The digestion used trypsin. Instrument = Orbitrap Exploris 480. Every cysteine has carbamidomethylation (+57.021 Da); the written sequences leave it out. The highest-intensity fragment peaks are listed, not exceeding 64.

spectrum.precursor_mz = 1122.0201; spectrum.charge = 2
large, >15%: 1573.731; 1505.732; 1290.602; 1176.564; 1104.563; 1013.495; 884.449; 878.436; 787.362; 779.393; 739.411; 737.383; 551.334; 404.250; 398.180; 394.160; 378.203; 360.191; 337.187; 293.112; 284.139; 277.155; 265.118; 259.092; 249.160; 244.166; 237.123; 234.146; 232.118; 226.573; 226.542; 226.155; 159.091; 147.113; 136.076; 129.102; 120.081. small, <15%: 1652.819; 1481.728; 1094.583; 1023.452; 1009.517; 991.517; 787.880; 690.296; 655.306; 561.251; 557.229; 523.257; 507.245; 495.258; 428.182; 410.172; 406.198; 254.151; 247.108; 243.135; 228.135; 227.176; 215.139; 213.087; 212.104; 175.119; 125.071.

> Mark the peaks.
120.081 -> F immonium; 129.102 -> y1-H2O; 136.076 -> Y immonium; 147.113 -> y1; 159.091 -> W immonium; 234.146 -> y2; 237.123 -> YT-CO internal; 247.108 -> YT-H2O internal; 249.160 -> a2; 265.118 -> YT internal; 277.155 -> b2; 284.139 -> PW internal; 293.112 -> YE internal; 360.191 -> b3-H2O; 378.203 -> b3; 394.160 -> TYE internal; 398.180 -> PWN internal; 404.250 -> y4; 410.172 -> YTY-H2O internal; 428.182 -> YTY internal; 507.245 -> y9++; 523.257 -> b4-H2O; 737.383 -> y7; 787.362 -> y13++; 884.449 -> y8; 1013.495 -> y9; 1176.564 -> y10; 1290.602 -> y11; 1573.731 -> y13

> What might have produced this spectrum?
- LYTYEPWNYEFGEFGISK, confident

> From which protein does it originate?
TIM-barrel fold metal-dependent hydrolase (Ferpe_1976, H9UET1), residues 204 to 221.